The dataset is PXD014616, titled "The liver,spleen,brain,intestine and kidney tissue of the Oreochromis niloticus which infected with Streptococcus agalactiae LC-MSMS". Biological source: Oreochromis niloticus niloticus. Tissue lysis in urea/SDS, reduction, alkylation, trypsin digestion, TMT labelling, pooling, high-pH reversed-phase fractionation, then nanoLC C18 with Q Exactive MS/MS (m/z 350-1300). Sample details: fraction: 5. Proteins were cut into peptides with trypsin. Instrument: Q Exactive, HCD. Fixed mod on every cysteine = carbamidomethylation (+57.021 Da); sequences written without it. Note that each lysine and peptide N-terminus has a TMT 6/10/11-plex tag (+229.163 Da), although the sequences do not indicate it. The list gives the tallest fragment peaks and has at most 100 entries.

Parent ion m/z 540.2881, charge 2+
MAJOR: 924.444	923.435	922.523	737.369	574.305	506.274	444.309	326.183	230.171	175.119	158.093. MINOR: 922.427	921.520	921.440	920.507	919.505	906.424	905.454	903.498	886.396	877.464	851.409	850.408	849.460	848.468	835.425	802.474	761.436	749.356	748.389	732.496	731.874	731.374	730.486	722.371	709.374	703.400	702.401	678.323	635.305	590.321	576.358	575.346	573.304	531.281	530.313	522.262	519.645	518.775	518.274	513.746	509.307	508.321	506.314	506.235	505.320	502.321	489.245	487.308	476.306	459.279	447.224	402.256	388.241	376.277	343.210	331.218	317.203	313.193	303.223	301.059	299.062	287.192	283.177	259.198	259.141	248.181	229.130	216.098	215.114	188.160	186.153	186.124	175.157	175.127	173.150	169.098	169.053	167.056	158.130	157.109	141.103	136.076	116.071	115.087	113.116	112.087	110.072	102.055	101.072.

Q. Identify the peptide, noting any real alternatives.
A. TAGDYPAR
Chance of being right: 98%
Runners-up: n/a

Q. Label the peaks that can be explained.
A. R-17 immonium 112.09; Y immonium 136.08; PA-28 internal 141.10; y1-18 157.11; y1-17 158.09; PA internal 169.10; y1 175.12; y2-17 229.13; tag ion 230.17; a1 303.22; y3-17 326.18; b1 331.22; y3 343.21; b2 402.26; b3 459.28; y4-17 489.25; y4 506.27; parent-18^2+ 531.28; b4 574.31; y6 678.32; a5 709.37; b5 737.37; y7 749.36; a7 877.46; b7 905.45

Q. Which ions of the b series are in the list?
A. b1, b2, b3, b4, b5 and b7.